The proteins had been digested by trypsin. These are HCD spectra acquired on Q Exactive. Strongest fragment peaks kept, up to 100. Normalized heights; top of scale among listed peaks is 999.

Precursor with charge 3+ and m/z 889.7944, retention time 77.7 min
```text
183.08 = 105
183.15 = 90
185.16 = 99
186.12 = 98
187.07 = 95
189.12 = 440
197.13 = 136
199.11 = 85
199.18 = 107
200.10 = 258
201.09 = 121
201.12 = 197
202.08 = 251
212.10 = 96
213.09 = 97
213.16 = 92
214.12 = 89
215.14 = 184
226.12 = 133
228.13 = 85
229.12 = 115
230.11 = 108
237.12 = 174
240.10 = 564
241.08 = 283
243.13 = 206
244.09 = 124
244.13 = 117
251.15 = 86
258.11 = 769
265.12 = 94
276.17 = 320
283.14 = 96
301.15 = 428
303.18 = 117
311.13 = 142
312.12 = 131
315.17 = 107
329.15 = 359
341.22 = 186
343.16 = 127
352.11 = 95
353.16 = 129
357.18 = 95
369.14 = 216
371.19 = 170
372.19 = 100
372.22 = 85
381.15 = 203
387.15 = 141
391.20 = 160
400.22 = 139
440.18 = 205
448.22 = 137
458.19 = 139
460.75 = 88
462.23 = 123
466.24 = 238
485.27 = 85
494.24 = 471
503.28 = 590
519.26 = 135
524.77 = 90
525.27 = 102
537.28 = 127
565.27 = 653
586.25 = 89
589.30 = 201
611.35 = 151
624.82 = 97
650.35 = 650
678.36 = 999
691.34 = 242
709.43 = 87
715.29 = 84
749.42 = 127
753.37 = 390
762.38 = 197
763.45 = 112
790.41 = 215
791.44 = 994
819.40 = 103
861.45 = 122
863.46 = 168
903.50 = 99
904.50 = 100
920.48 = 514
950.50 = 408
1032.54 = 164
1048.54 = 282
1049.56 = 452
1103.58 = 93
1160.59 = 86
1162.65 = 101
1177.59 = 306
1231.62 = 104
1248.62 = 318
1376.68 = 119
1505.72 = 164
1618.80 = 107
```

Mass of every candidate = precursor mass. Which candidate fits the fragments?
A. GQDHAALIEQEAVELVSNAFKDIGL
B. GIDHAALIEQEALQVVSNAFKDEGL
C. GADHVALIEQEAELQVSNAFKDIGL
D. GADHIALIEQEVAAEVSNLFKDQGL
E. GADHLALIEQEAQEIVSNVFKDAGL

E = GADHLALIEQEAQEIVSNVFKDAGL.

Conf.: 0.99
Ion assignments: 183.08 = internal EA-H2O; 185.16 = internal IV-CO; 186.12 = internal NV-CO; 187.07 = internal AD; 189.12 = y2; 200.10 = internal AQ; 201.09 = internal EA; 202.08 = internal SN; 213.16 = internal IV; 214.12 = internal NV; 215.14 = internal IE-CO; 230.11 = internal EQ-CO; 240.10 = internal EQ-H2O; 243.13 = internal IE; 244.09 = b3; 244.13 = internal KD; 251.15 = internal HL; 258.11 = internal EQ; 276.17 = internal FK; 283.14 = b6++; 301.15 = internal VSN; 311.13 = internal QEA-H2O; 315.17 = internal KDA; 329.15 = internal QEA; 353.16 = a4; 357.18 = y4-H2O; 369.14 = internal EQE-H2O; 371.19 = internal IEQ; 372.19 = internal KDAG; 381.15 = b4; 387.15 = internal EQE; 391.20 = internal FKD; 400.22 = internal VSNV; 448.22 = internal SNVF; 458.19 = internal EQEA; 460.75 = b9++; 462.23 = internal FKDA; 466.24 = a5; 485.27 = y5-H2O; 494.24 = b5; 503.28 = y5; 524.77 = b10++; 525.27 = b10++ M+1; 537.28 = a6; 565.27 = b6; 589.30 = b11++; 624.82 = b12++; 650.35 = y6; 678.36 = b7; 749.42 = y7; 753.37 = b14++; 763.45 = a8; 791.44 = b8; 863.46 = y8; 920.48 = b9; 950.50 = y9; 1032.54 = y10-NH3; 1048.54 = b10; 1049.56 = y10; 1162.65 = y11; 1177.59 = b11; 1231.62 = b23-NH3++; 1248.62 = b12; 1376.68 = b13; 1505.72 = b14; 1618.80 = b15